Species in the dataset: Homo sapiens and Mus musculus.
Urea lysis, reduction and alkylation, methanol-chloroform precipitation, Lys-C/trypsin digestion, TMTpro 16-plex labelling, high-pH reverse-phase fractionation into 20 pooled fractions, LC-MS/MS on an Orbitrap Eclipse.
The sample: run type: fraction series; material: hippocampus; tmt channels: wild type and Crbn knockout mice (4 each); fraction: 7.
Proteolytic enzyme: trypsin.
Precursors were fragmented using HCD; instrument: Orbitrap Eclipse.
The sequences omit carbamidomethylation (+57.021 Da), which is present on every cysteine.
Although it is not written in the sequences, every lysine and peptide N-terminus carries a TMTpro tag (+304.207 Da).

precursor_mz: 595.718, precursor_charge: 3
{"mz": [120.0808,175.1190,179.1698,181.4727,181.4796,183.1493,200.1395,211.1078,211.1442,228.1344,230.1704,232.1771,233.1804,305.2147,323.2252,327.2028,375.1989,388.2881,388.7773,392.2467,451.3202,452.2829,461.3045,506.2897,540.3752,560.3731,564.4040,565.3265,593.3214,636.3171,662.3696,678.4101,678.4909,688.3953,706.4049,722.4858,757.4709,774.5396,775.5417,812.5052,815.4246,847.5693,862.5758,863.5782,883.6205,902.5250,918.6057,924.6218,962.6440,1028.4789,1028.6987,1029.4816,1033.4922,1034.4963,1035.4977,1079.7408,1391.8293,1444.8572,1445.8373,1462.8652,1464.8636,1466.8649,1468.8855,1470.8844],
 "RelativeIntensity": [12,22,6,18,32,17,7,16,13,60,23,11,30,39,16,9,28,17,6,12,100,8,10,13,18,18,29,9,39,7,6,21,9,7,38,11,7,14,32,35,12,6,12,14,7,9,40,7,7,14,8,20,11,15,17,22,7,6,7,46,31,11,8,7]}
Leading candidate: SNSLPVKK
Reliability: 99%
Calculated monoisotopic mass: 1784.1342 Da | Backbone bonds with an ion: 6 of 7 | From protein: Calmin (Clmn, Q8C5W0) | Location: 417-424 | Protein's organism: Mus musculus | Precursor neutral mass: 1784.132 Da
Ion assignments: y1 at 451.3202 | y2 at 883.6205 | y4 at 1079.7408 | y4²⁺ at 540.3752 | b1 at 392.2467 | b2 at 506.2897 | b3 at 593.3214 | b4 at 706.4049 | b6 at 902.5250 | b4-H2O at 688.3953 | a3 at 565.3265 | a4 at 678.4101 | intact tag at 305.2147